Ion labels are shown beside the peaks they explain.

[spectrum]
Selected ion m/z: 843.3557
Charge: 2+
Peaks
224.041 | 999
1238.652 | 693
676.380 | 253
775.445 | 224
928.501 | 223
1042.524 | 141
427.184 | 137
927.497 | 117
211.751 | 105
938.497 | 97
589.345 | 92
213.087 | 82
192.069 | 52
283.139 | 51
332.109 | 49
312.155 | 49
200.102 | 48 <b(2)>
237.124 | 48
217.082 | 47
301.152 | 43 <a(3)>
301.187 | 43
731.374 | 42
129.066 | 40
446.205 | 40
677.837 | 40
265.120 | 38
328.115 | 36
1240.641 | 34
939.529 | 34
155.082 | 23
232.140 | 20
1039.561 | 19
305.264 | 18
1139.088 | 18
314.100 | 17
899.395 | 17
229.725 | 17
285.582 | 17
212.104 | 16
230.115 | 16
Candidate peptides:
1. QAEEELM[+15.9949]M[+15.9949]MEGDLK - 25%
2. QAEEELM[+15.9949]MM[+15.9949]EGDLK - 25%
3. QAEEELMM[+15.9949]M[+15.9949]EGDLK - 5%
4. other - 45%
The fragments leave the site open.
Precursor neutral mass: 1684.697 Da

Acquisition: Taxonomy: Bacillus subtilis subsp. subtilis str. 168. Conditions of this sample: strain: 168. enzyme=trypsin. The measurements were made on Q Exactive.